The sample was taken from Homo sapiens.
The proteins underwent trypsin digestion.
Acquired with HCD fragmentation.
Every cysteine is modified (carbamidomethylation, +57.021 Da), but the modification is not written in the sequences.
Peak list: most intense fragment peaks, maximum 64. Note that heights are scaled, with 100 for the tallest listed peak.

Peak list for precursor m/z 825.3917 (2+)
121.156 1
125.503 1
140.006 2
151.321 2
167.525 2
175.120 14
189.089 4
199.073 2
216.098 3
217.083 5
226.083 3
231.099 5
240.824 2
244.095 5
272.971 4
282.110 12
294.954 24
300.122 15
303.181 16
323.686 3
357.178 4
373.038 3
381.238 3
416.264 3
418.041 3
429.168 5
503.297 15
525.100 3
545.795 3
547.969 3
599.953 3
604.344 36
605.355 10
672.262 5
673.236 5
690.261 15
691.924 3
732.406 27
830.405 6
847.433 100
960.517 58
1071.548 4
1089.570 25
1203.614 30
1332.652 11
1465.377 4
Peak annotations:
- y1 +R, 175.120
- y2 +Q, 303.181
- y3 +L, 416.264
- y4 +S, 503.297
- y5 +T, 604.344
- y6 +Q, 732.406
- y7 +N(+0.98), 847.433
- y8 +L, 960.517
- y9 +E, 1089.570
- y10 +N, 1203.614
- y11 +E, 1332.652
- b2 +DT, 217.083
- b6, 690.261
- y7-NH3, 830.405
- y9-H2O, 1071.548
- b2-H2O, 199.073
- b3-H2O, 300.122
- b4-H2O, 429.168
- b6-H2O, 672.262
- b6-NH3, 673.236
- a2, 189.089
- internal EN-CO, 216.098
- internal EN-H2O, 226.083
- internal TE, 231.099
- internal EN, 244.095
- internal NEL, 357.178
Proposed sequence: DTTENELN(+0.98)QTSLQR
Match probability: 95%
Modified residues: deamidation on N8
Molecular formula: C65H108N20O30
Monoisotopic mass: 1648.7540 Da
Mass error: +9.0 ppm
Explained intensity: 82%
Neutral mass: 1648.769 Da